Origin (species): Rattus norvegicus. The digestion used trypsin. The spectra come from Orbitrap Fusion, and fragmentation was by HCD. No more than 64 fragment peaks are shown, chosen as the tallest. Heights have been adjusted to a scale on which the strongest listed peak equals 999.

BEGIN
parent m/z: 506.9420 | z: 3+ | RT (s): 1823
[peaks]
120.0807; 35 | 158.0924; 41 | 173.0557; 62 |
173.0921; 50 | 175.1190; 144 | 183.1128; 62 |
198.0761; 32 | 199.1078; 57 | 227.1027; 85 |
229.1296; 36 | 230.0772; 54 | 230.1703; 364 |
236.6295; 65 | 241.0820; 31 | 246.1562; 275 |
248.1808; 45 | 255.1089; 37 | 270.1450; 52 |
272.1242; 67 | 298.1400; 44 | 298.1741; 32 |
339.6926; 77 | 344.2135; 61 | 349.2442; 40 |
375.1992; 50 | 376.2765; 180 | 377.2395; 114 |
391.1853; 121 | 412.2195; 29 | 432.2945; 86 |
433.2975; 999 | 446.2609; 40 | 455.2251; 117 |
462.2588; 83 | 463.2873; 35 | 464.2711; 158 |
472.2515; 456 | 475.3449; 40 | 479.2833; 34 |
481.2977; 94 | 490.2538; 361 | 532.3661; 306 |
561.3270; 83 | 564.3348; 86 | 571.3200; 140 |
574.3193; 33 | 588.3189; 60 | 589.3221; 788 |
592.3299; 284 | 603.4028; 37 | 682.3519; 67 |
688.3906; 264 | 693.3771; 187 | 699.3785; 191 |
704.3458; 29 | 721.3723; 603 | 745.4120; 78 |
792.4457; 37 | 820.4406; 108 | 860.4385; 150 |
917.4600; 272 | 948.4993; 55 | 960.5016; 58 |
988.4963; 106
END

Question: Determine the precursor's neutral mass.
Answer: 1517.804 Da, calculated as (m/z − 1.00728) × 3.

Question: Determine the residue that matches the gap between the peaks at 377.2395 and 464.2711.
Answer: Gap: 87.0316 | Match: serine (S) | Residue mass: 87.0320

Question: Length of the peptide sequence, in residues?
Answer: It contains 11 residues.

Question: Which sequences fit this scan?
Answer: (+229.16)-FSQEVQVPEAR, 99%

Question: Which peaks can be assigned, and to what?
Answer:
| m/z | ion |
|---|---|
| 721.3723 | b4 |
| 472.2515 | y4 |
| 230.1703 | cleaved tag |
| 592.3299 | b3 |
| 246.1562 | y2 |
| 699.3785 | y6 |
| 693.3771 | a4 |
| 464.2711 | b2 |
| 175.1190 | y1 |
| 571.3200 | y5 |
| 455.2251 | y4-NH3 |
| 377.2395 | b1 |
| 820.4406 | b5 |
| 564.3348 | a3 |
| 682.3519 | y6-NH3 |
| 236.6295 | y4++ |
| 948.4993 | b6 |
| 375.1992 | y3 |
| 298.1400 | internal-PEA |
| 158.0924 | y1-NH3 |
| 446.2609 | b2-H2O |
| 349.2442 | a1 |
| 792.4457 | a5 |
| 229.1296 | y2-NH3 |
| 120.0807 | Imm-F |
| 574.3193 | b3-H2O |
| 704.3458 | b4-NH3 |

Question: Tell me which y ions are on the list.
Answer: y1, y2, y3, y4, y5 and y6.

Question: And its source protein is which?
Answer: ribonucleoside-diphosphate reductase (Rrm2b, D4ADQ1), residues 111 to 121.